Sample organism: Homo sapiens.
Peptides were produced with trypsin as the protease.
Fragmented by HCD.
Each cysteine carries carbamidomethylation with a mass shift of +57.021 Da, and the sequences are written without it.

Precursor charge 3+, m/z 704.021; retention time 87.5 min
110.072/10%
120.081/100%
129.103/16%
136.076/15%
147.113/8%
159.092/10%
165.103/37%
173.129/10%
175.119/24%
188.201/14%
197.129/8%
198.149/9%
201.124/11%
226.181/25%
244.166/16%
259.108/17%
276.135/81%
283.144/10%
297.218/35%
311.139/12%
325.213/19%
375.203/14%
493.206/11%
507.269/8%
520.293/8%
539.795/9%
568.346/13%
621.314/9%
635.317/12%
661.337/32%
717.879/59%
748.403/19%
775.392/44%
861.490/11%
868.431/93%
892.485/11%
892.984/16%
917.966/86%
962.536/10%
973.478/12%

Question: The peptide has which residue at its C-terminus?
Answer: Arginine [R].

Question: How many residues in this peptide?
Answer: The peptide has 17 residues.

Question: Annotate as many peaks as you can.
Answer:
120.08: Imm-F
868.43: y14(2+)
917.97: y15(2+)
276.14: b2
717.88: y12(2+)
775.39: y13(2+)
661.34: y11(2+)
175.12: y1
259.11: b2-NH3
136.08: Imm-Y
375.20: b3
973.48: y16-NH3(2+)
201.12: SI internal
159.09: Imm-W
173.13: SI-CO internal
621.31: y4
539.80: y8(2+)

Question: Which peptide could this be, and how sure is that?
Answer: FQVWDLGGQ(deam)TSIRPYWR
Estimated confidence: almost certain, 99%

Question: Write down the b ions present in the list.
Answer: b2 and b3.

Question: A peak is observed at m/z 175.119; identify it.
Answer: The peak at m/z 175.119 belongs to y1, i.e. the last residue (R), charge 1+.

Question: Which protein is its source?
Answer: ADP-ribosylation factor-like protein 1 (ARL1, P40616), residues 63 to 79.

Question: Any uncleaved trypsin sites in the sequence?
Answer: No missed sites.